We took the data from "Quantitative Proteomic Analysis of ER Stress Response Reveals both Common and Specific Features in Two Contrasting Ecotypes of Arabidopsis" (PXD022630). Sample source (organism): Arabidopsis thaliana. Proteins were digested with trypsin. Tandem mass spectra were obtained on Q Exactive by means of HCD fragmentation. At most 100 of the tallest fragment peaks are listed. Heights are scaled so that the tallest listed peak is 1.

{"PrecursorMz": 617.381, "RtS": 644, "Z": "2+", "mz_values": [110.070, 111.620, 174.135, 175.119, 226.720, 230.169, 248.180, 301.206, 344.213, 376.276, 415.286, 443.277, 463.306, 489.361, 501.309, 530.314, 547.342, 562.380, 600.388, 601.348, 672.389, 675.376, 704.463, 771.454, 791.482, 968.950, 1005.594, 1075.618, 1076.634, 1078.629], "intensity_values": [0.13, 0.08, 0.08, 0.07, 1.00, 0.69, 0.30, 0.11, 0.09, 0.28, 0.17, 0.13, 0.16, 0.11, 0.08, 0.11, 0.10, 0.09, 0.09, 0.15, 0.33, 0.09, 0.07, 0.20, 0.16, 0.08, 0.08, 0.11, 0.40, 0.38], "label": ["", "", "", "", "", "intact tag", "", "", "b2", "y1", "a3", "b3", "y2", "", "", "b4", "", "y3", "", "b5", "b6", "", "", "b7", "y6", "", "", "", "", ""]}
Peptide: [TMT6plex]-GGVSAAVSK[TMT6plex]
Confidence: 99%
Mods: a TMT 6/10/11-plex tag on the N-terminus and a TMT 6/10/11-plex tag on K9
Intensity explained: 43%
Backbone bonds with an ion: 7 of 8
Stretches of unproven order: G1-G2